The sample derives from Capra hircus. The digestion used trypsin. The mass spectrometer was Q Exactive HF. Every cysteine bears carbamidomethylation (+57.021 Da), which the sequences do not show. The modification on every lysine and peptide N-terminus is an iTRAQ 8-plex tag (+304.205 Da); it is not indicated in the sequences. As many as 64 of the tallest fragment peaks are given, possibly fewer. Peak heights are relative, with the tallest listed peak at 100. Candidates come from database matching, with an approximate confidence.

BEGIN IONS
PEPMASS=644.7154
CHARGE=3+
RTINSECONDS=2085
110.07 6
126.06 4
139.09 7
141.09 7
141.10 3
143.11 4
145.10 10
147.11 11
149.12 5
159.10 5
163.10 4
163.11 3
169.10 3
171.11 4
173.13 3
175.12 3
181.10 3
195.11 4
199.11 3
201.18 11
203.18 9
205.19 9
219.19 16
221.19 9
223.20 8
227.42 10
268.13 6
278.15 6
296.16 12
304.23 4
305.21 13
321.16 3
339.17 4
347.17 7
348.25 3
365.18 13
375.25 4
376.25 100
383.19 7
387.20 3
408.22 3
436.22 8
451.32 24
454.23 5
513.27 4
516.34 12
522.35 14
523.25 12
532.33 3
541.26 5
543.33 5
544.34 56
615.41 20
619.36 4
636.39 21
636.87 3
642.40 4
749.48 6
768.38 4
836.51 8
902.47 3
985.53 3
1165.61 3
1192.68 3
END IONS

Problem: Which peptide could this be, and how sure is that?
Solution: {"APAVPPTSASLNAK": "confident"}

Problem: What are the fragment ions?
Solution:
m/z 376.25: b1
m/z 544.34: b3
m/z 451.32: y1
m/z 636.39: y3
m/z 522.35: y2
m/z 305.21: tag ion
m/z 516.34: a3
m/z 836.51: y5
m/z 383.19: internal-PPTS
m/z 749.48: y4
m/z 195.11: internal-PP
m/z 619.36: y3-NH3
m/z 171.11: internal-AV
m/z 375.25: y4^2
m/z 636.87: y10-NH3^2
m/z 181.10: internal-PT-H2O
m/z 348.25: a1
m/z 199.11: internal-PT
m/z 169.10: internal-PA
m/z 1192.68: y9

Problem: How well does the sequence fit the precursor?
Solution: Referenced to the computed m/z of 644.7173, the error is -3.0 ppm.

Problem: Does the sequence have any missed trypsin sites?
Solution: No missed sites.

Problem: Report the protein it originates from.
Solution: E3 ubiquitin/ISG15 ligase TRIM25 (TRIM25, A0A452EC58), residues 429 to 442; number of other genes with the same peptide: 1.